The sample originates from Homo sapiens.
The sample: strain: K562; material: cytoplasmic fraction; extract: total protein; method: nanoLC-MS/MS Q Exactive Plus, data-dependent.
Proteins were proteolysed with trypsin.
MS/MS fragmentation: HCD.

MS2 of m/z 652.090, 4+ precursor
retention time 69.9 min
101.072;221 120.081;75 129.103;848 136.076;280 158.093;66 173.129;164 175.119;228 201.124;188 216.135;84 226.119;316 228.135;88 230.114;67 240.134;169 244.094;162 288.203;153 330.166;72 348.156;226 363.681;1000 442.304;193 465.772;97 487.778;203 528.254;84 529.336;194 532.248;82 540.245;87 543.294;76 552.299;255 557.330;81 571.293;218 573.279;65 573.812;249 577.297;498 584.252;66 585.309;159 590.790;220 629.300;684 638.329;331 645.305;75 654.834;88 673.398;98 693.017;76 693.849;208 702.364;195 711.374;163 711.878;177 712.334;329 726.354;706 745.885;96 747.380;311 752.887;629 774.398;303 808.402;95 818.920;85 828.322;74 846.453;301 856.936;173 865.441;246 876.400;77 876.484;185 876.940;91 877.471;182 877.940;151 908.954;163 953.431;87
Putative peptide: SKLLSPYSPQTQETDSAVQKELR (confidence 99%)
Matched intensity: 36% | Bonds covered: 13 of 22 | From protein: Disco-interacting protein 2 homolog B (DIP2B, Q9P265) | Taxon: Homo sapiens | Precursor neutral mass: 2604.331 Da | Order taken from the database: S1-K2, P6-Y7, P9-Q10, T14-D15, S16-V18, Q19-E21
Explained peaks:
y13²⁺: 752.887
y15³⁺: 577.297
y11²⁺: 638.329
immonium Y: 136.076
y10²⁺: 573.812
y15²⁺: 865.441
y1: 175.119
int(SPY): 348.156
immonium Q: 101.072
y12-NH3²⁺: 693.849
y12²⁺: 702.364
b5: 529.336
b4: 442.304
b8: 876.484
y15-NH3²⁺: 856.936
y16²⁺: 908.954
y2: 288.203
y5: 673.398
y8²⁺: 465.772
y14-NH3²⁺: 808.402
b2: 216.135
y18³⁺: 693.017
y1-NH3: 158.093